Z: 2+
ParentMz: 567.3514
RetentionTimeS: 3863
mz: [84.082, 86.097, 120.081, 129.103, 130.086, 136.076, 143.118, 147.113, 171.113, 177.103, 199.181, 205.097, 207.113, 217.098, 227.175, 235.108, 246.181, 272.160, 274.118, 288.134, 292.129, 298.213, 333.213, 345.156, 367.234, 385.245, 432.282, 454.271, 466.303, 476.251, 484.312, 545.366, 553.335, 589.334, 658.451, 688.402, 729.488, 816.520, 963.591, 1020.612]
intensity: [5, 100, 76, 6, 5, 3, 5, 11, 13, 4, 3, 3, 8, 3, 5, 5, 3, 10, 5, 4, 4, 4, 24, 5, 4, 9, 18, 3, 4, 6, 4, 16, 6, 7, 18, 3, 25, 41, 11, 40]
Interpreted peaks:
y1 +K 147.113
y2 +V 246.181
y3 +S 333.213
y4 +V 432.282
y5 +L 545.366
y6 +L 658.451
y7 +A 729.488
y8 +S 816.520
y9 +F 963.591
y10 +G 1020.612
b2 +IG 171.113
b5 +FSA 476.251
b6 +L 589.334
y1-18 129.103
y1-17 130.086
a2 143.118
int(GF-28) 177.103
int(LL-28) 199.181
int(GF) 205.097
int(FS-28) 207.113
int(FS-18) 217.098
int(LL) 227.175
int(FS) 235.108
int(SAL) 272.160
int(GFS-18) 274.118
int(GFS) 292.129
int(ALL) 298.213
int(SALL) 385.245
K-17 immonium 84.082
L/I immonium 86.097
F immonium 120.081
Peptide: IGFSALLVSVK
Match confidence: 0.99
Modifications: none
Elemental formula: C54H92N12O14
Theoretical neutral mass: 1132.6856 Da
Precursor error: +2.3 ppm
Explained intensity: 93%
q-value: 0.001
Observed mass: 1132.688 Da

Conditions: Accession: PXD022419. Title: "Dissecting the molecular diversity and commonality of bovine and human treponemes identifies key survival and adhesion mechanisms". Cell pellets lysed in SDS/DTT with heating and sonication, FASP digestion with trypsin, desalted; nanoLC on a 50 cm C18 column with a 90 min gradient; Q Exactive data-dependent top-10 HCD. Recorded for this sample: organism: Treponema phagedenis; material: cell pellet. Protein cleavage by trypsin. Spectra from Q Exactive.